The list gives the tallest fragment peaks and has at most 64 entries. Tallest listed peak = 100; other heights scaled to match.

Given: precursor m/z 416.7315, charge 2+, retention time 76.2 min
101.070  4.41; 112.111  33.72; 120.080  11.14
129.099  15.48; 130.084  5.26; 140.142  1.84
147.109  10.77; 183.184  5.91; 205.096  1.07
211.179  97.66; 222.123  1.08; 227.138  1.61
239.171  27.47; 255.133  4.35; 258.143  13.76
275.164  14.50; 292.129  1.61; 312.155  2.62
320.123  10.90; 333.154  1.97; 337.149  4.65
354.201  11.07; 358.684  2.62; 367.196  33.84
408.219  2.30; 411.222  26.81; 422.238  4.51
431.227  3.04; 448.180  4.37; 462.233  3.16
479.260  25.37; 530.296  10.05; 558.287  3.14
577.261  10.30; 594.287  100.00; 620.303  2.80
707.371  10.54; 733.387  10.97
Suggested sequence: (+26.02)-VLDGFQK [fair]
What each peak is: imm. Q at 101.070 | imm. F at 120.080 | y1-NH3 at 130.084 | GF internal at 205.096 | a2 at 211.179 | y2-NH3 at 258.143 | DGF internal at 320.123 | GFQ internal at 333.154 | b3 at 354.201 | precursor-NH3²⁺ at 408.219 | b4 at 411.222 | y3 at 422.238 | DGFQ internal at 448.180 | y4-NH3 at 462.233 | y4 at 479.260 | a5 at 530.296 | b5 at 558.287 | y5-NH3 at 577.261 | y5 at 594.287 | y6 at 707.371

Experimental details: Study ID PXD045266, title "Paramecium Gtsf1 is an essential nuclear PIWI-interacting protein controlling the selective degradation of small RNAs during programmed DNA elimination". Sampled organism(s): Paramecium triaurelia. Conditions of this sample: strain: 51; material: whole cells; time: about 1.5 h before onset of autogamy; extract: anti-FLAG immunoprecipitation. The protease here was trypsin. The mass spectrometer was LTQ Orbitrap Elite.